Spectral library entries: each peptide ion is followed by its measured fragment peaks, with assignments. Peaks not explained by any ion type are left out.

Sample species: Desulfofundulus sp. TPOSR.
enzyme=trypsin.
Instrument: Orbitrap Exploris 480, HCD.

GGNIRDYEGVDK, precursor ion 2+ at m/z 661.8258
'101.108','36' imm K
'102.056','28' imm E
'115.051','30' b2
'129.103','497' y1-H2O
'130.087','312' y1-NH3
'147.114','664' y1
'157.098','40' internal GV
'229.094','110' b3
'244.130','157' y2-H2O
'245.114','88' y2-NH3
'262.141','1000' y2
'272.125','50' internal GVD
'361.211','86' y3
'418.232','355' y4
'481.722','36' b9^2+
'498.282','69' b5
'529.264','21' y5-H2O
'547.277','69' y5
'579.763','25' b11-H2O^2+
'596.286','44' b6-NH3
'604.802','30' y10^2+
'613.309','256' b6
'633.315','21' y11^2+
'652.819','202' prec-H2O^2+
'710.341','149' y6
'748.381','59' a7
'776.374','124' b7
'825.366','78' y7
'877.420','95' a8
'888.391','21' b8-NH3
'905.416','536' b8
'945.414','24' b9-NH3
'946.425','25' b9-NH3 isotope
'962.438','689' b9
'1033.512','671' a10
'1044.483','24' b10-NH3
'1061.508','827' b10
'1158.525','24' b11-H2O
'1159.508','27' b11-NH3
'1176.535','895' b11
How sure: 0.99